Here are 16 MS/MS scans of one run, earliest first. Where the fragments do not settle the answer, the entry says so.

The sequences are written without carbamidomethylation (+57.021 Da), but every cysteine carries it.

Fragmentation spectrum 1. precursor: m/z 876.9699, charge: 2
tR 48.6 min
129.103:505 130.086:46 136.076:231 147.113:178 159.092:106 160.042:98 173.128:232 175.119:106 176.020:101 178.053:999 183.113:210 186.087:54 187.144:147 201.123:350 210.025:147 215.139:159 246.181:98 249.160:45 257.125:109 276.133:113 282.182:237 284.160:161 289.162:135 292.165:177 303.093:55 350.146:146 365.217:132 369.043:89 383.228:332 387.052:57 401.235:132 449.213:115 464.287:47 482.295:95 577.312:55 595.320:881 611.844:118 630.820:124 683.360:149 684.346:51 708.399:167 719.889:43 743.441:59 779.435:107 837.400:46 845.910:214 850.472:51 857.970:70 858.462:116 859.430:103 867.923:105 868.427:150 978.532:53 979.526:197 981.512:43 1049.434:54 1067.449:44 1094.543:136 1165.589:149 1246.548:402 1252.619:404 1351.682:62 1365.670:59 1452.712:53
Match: VTVTVSADEAALPHDVK picked at isotope +1
Assignment confidence: confident
Chemical formula: C76H126N20O27
Theoretical neutral mass: 1750.9101 Da
Matched intensity: 48%
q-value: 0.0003
Assigned peaks: y1-H2O 129.103; y1-NH3 130.086; y1 147.113; a2 173.128; b2-H2O 183.113; b2 201.123; y2 246.181; b3-H2O 282.182; int(PHD) 350.146; b4-H2O 383.228; b4 401.235; int(PHDV) 449.213; b5-H2O 482.295; y5-H2O 577.312; y5 595.320; y6 708.399; y7 779.435; y8 850.472; y9 979.526; y10 1094.543; y11 1165.589; y12 1252.619; y13 1351.682; y14 1452.712

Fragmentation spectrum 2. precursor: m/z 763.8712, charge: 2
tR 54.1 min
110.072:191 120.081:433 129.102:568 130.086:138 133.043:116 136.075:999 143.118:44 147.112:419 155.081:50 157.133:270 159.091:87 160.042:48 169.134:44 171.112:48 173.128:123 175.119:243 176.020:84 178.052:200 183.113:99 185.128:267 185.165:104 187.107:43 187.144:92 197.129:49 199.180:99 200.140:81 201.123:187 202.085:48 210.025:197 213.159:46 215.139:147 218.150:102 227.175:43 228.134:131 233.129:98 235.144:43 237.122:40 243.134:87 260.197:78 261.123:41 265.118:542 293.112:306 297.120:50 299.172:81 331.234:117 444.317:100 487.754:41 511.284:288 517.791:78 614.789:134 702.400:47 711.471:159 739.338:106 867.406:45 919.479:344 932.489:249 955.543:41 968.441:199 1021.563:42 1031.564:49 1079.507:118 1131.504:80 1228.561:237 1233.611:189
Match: YESDVTEEELLAK picked at isotope +1
Assignment confidence: confident
Chemical formula: C66H104N14O27
Theoretical neutral mass: 1524.7195 Da
Matched intensity: 41%
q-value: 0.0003
Assigned peaks: y1-H2O 129.102; y1-NH3 130.086; imm Y 136.075; y1 147.112; y2-H2O 200.140; y2-NH3 201.123; y2 218.150; a2 265.118; b2 293.112; y3 331.234; y4 444.317; y6 702.400; y8 932.489; y9 1031.564; y11 1233.611

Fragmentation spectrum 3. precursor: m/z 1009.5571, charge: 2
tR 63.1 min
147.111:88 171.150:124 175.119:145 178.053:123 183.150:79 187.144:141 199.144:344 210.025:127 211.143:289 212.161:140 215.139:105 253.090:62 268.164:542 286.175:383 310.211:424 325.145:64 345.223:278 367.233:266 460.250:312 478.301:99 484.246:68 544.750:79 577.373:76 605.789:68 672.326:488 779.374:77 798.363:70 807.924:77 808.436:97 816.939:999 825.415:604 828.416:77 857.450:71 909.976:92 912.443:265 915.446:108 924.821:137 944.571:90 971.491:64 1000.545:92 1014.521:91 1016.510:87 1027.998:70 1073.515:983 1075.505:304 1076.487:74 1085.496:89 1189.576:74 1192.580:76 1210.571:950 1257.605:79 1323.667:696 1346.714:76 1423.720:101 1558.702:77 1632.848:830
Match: VVSVPLVLHGTSGVPDDAVR picked at isotope +1
Assignment confidence: confident
Chemical formula: C89H149N25O28
Theoretical neutral mass: 2016.1004 Da
Matched intensity: 73%
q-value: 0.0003
Assigned peaks: a2 171.150; y1 175.119; int(PL-CO) 183.150; b2 199.144; int(PL) 211.143; b3-H2O 268.164; b3 286.175; int(VPL) 310.211; y3 345.223; b4-H2O 367.233; y4 460.250; b6-H2O 577.373; y12++ 605.789; y6 672.326; y16-H2O++ 807.924; y16-NH3++ 808.436; y16++ 816.939; y8 828.416; y17-H2O++ 857.450; y18++ 909.976; y9 915.446; b9 944.571; parent-NH3++ 1000.545; y10 1016.510; y11 1073.515; y12-H2O 1192.580; y12 1210.571; y13 1323.667; y16 1632.848

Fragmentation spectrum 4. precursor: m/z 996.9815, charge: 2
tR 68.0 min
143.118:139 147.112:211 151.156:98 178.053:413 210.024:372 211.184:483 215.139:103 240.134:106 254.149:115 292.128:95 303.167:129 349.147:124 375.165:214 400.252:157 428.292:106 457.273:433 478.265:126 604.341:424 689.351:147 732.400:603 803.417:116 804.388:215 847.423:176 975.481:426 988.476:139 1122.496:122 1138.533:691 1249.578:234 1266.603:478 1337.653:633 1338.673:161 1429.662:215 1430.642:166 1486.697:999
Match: FSTGIGYQYQDGAFGGPVK picked at isotope +1
Assignment confidence: confident
Chemical formula: C92H130N22O28
Theoretical neutral mass: 1990.9425 Da
Matched intensity: 60%
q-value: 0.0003
Assigned peaks: y1 147.112; int(GPV) 254.149; int(YQ) 292.128; int(GYQ) 349.147; b4-H2O 375.165; y4 400.252; y5 457.273; y6 604.341; y8 732.400; y9 847.423; y10 975.481; y11 1138.533; y12-NH3 1249.578; y12 1266.603; y13 1429.662; y14 1486.697

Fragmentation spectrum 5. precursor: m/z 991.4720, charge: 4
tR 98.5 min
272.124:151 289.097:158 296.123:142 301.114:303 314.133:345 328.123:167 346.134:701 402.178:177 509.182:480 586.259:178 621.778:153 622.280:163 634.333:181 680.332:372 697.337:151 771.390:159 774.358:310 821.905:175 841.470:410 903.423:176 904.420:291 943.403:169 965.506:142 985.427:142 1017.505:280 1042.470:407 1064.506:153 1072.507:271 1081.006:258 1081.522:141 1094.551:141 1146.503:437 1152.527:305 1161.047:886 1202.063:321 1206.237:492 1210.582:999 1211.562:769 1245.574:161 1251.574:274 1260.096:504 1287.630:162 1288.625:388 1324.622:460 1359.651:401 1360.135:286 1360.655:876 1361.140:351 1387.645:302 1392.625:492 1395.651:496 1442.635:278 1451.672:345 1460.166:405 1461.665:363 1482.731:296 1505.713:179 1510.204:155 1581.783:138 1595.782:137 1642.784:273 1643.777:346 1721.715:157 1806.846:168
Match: SGNSPESLGNVEAAEVVCQNLYHLFVTCNHEGTLSK picked at isotope +2
Assignment confidence: fairly confident
Chemical formula: C168H262N48O59S2
Theoretical neutral mass: 3959.8418 Da
Matched intensity: 54%
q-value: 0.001
Assigned peaks: int(SPE-H2O) 296.123; int(SPE) 314.133; b4-H2O 328.123; b4 346.134; y6 634.333; y7 771.390; y19+++ 774.358; y14++ 821.905; y15++ 903.423; b10 943.403; b11 1042.470; y18-NH3++ 1072.507; y18++ 1081.006; y10 1146.503; y19-NH3++ 1152.527; y19++ 1161.047; y20-NH3++ 1202.063; y20++ 1210.582; y11 1245.574; y21-NH3++ 1251.574; y21++ 1260.096; y22++ 1324.622; y23++ 1360.135; y12 1392.625; y24++ 1395.651; b15 1442.635; y25-NH3++ 1451.672; y25++ 1460.166; y13 1505.713; y14 1642.784; y14 M+1 1643.777

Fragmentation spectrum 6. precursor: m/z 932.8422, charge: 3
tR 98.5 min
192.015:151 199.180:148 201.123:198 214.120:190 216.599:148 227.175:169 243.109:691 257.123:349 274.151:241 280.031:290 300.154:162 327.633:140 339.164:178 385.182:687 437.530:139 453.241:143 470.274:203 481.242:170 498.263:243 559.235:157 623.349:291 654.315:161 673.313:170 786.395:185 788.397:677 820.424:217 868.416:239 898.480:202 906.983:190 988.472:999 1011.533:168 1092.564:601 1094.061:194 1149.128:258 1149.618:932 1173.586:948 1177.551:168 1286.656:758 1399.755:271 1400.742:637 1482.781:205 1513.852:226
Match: AANQILTDGVADLIILGKPAEIEACAK picked at isotope +2
Assignment confidence: fairly confident
Chemical formula: C122H208N32O40S
Theoretical neutral mass: 2793.4946 Da
Matched intensity: 50%
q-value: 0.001
Assigned peaks: int(IL-CO) 199.180; y2-NH3 201.123; y4-NH3++ 216.599; int(IL) 227.175; int(NQ) 243.109; b3 257.123; int(ADL) 300.154; b4 385.182; b5-NH3 481.242; b5 498.263; y9 988.472; y21++ 1092.564; y22++ 1149.128; y11 1173.586; y12 1286.656; y13 1399.755

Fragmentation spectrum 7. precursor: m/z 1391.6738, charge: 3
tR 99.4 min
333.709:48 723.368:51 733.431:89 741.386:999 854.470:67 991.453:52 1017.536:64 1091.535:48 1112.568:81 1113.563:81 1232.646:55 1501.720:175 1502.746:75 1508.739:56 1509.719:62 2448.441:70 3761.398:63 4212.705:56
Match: HGVAGVLVYTDPADINDGLSSPDETFPNSWYLPPSGVER picked at isotope +1
Assignment confidence: tentative
Assigned peaks: y7-H2O 723.368; b8 733.431; y7 741.386; y8 854.470; y9 1017.536; b11 1112.568; b11 M+1 1113.563

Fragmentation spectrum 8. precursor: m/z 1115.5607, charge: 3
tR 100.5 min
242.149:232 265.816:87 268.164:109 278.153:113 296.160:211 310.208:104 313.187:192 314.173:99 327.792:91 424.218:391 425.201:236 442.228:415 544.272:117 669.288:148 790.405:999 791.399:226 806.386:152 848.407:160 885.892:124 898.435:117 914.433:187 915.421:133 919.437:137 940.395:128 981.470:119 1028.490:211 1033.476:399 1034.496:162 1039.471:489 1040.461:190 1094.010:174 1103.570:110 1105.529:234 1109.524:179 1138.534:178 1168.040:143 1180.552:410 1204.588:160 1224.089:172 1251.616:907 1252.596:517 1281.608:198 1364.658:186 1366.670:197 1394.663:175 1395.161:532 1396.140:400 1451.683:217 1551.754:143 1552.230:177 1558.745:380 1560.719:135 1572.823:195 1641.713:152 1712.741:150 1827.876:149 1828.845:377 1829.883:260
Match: QIAEIGGIDLFMGGIGPDGHIAFNEPGSSLSSR picked at isotope +2
Assignment confidence: leaning
Runners-up: QIAEIGGIDLFMGGIGPDGHIAFN[Deamidated]EPGSSLSSR picked at isotope +1, doubtful
Assigned peaks, assuming the first: b2 242.149; int(IGP) 268.164; b3-NH3 296.160; b3 313.187; b4-H2O 424.218; b4-NH3 425.201; b4 442.228; y8 790.405; y18++ 914.433; y9 919.437; b20-NH3++ 981.470; y10 1033.476; y31+++ 1034.496; y11 1180.552; y12 1251.616; y13 1364.658; y28++ 1394.663; y28++ M+1 1395.161; y15 1558.745; b16 1572.823; y18 1827.876

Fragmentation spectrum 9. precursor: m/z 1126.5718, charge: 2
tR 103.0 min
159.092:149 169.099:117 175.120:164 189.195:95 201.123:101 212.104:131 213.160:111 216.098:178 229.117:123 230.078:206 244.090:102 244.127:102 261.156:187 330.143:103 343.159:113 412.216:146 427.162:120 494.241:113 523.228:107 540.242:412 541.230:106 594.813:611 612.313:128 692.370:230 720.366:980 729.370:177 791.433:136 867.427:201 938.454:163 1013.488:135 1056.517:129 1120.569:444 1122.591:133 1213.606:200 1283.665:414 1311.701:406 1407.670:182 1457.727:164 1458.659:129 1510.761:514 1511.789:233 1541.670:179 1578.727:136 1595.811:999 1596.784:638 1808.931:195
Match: TNNNPTVN[Deamidated]IYTDLVNGFLNK
Assignment confidence: fairly confident
Runners-up: TNNNPTVNIYTDLVNGFLNK picked at isotope +1, doubtful
Chemical formula: C99H154N26O34
Theoretical neutral mass: 2251.1121 Da
Matched intensity: 19%
Assigned peaks, assuming the first: b2 216.098; y2-NH3 244.127; y2 261.156; b3 330.143; b4-NH3 427.162; b5-H2O 523.228; b5 541.230; y6 692.370; y7 791.433; y11 1283.665; y13 1511.789; y16 1808.931

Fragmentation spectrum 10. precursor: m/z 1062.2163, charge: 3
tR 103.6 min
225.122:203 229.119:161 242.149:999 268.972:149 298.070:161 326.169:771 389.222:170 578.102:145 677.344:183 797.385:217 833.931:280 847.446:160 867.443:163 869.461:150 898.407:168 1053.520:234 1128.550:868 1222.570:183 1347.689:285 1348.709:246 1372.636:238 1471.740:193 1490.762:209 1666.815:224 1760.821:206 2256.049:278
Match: IQFTPDLLPADVIGTMVYSQKDETFQVK picked at isotope +1
Assignment confidence: tentative
Assigned peaks: b2-NH3 225.122; int(DL) 229.119; b2 242.149; int(PDL) 326.169; b3 389.222; y20++ 1128.550; y24++ 1347.689; y12 1471.740; y15 1760.821

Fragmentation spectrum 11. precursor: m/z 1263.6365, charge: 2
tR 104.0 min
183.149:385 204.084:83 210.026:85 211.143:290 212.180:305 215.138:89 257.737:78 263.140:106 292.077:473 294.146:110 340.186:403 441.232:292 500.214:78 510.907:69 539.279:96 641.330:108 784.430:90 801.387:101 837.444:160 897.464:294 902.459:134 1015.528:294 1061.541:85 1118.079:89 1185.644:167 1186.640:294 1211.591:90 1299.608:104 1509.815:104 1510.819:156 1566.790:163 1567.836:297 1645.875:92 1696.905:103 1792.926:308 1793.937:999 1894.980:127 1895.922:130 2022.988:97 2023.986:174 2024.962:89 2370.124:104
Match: MCPIETPEGPN[Deamidated]IGLISYLASYAK picked at isotope +1
Assignment confidence: fairly confident
Chemical formula: C113H177N25O36S2
Theoretical neutral mass: 2524.2229 Da
Matched intensity: 65%
Assigned peaks: int(PI-CO) 183.149; int(PI) 211.143; b2 292.077; int(PIE) 340.186; int(PIET) 441.232; int(CPIE) 500.214; y5 539.279; y15++ 784.430; y17++ 897.464; y8 902.459; y9 1015.528; y11 1185.644; y11 M+1 1186.640; y14 1510.819; y15 1567.836; y16 1696.905; y17 1793.937; y18 1894.980; y19 2023.986

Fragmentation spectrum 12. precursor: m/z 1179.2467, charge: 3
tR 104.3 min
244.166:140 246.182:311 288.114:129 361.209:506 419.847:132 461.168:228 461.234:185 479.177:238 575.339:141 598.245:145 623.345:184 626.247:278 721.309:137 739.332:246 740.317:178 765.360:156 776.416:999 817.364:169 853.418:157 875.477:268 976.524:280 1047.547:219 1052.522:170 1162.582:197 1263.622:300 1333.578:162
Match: EYDAFIIEPLTVTTGETENFTDATVGGSTIDVK picked at isotope +2
Assignment confidence: fairly confident
Chemical formula: C156H241N35O58
Theoretical neutral mass: 3532.6985 Da
Matched intensity: 70%
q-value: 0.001
Assigned peaks: y2 246.182; y3 361.209; b4-H2O 461.168; b4 479.177; y5 575.339; b5 626.247; b6-H2O 721.309; b6 739.332; y8 776.416; y9 875.477; y10 976.524; y11 1047.547; y12 1162.582; y13 1263.622

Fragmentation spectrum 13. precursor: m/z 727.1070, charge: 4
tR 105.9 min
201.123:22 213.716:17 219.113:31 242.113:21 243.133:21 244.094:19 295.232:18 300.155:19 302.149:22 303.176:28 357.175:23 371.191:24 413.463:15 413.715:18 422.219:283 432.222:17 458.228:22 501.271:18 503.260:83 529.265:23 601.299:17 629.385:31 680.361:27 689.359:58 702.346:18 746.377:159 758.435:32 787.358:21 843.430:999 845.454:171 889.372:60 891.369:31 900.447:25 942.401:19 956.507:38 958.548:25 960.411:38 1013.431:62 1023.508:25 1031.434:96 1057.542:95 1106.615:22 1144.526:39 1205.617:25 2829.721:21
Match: GLTDAAECAAAIGEGLEAFTIPGSVAEQR picked at isotope +1
Assignment confidence: fairly confident
Chemical formula: C123H198N34O45S
Theoretical neutral mass: 2903.3971 Da
Matched intensity: 76%
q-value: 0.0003
Assigned peaks: int(AF) 219.113; int(PGS) 242.113; int(LE) 243.133; int(GEG) 244.094; int(IGE) 300.155; y2 303.176; int(IGEG) 357.175; int(AIGE) 371.191; y8++ 422.219; y3 432.222; b5 458.228; a6 501.271; y4 503.260; b6 529.265; y6 689.359; y7 746.377; y8 843.430; b9 889.372; b10-H2O 942.401; y9 956.507; b10 960.411; b11-H2O 1013.431; b11 1031.434; b12 1144.526

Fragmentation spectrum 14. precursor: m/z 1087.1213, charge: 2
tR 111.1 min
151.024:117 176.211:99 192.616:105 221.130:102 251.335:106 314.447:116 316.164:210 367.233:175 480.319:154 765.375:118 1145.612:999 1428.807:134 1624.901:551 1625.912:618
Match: FSVLTPVGLLPIAVAGFDIDK picked at isotope +1
Assignment confidence: tentative
Assigned peaks: b3-H2O 316.164; int(PVGL) 367.233; int(PVGLL) 480.319; y7 765.375; y11 1145.612; y14 1428.807; y16 1624.901; y16 M+1 1625.912

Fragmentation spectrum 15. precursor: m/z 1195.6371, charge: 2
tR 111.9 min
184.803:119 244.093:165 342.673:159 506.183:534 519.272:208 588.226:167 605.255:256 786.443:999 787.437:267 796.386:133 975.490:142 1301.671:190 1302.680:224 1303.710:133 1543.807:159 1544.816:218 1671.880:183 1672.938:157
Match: DFNEVIKEITSIVDGPISGEVK picked at isotope +1
Assignment confidence: fairly confident
Chemical formula: C106H173N25O37
Theoretical neutral mass: 2388.2424 Da
Matched intensity: 78%
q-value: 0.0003
Assigned peaks: int(NE) 244.093; b4 506.183; y5 519.272; b5-NH3 588.226; b5 605.255; y8 786.443; b8 975.490; y13 1301.671; y13 M+1 1302.680; y15 1543.807; y15 M+1 1544.816; y16 1671.880

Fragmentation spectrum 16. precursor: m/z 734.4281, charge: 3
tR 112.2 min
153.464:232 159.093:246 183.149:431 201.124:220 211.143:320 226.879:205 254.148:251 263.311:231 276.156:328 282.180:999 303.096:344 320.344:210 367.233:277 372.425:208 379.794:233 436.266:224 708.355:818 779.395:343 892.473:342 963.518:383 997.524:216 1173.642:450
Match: FSVLTPVGLLPIAIAGFDIEK picked at isotope +1
Assignment confidence: fairly confident
Chemical formula: C106H170N22O28
Theoretical neutral mass: 2199.2555 Da
Matched intensity: 56%
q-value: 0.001
Assigned peaks: int(PVG) 254.148; y2 276.156; int(PIA) 282.180; int(PVGL) 367.233; y6 708.355; y7 779.395; y8 892.473; y9 963.518; y11 1173.642

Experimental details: Conditions of this sample: organism: human gut metagenome; material: feces; clinical group: healthy; extract: protein fraction from sequential DNA/RNA/protein extraction, in-gel tryptic digest. Proteins were proteolysed with trypsin. Run on Q Exactive HF.